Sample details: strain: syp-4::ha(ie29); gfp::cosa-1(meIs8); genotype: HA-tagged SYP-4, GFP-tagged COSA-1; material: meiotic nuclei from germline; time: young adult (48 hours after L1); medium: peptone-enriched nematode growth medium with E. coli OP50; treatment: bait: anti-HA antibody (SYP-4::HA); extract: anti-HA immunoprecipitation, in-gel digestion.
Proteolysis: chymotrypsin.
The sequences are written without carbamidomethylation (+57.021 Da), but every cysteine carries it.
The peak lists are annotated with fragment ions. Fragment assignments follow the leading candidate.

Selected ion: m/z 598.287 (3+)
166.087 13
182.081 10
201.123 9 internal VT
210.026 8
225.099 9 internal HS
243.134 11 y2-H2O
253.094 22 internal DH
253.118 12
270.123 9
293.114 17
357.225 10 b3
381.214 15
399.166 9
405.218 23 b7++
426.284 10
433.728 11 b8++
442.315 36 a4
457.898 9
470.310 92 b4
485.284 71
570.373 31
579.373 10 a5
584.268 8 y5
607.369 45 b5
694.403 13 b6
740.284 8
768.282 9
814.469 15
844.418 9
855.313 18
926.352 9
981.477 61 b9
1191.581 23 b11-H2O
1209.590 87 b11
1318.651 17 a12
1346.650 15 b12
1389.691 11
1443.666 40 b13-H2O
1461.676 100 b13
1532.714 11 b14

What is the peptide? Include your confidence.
{"RVTIHSDGDIDHDAEL": 0.99}

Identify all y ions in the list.
y5.

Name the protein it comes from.
Moesin/ezrin/radixin homolog 1 (frm-1, G5EEG8), residues 4606 to 4621.

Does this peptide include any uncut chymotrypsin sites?
No.

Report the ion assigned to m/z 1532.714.
The ion at m/z 1532.714 is b14, corresponding to the first 14 residues (RVTIHSDGDIDHDA), charge 1+.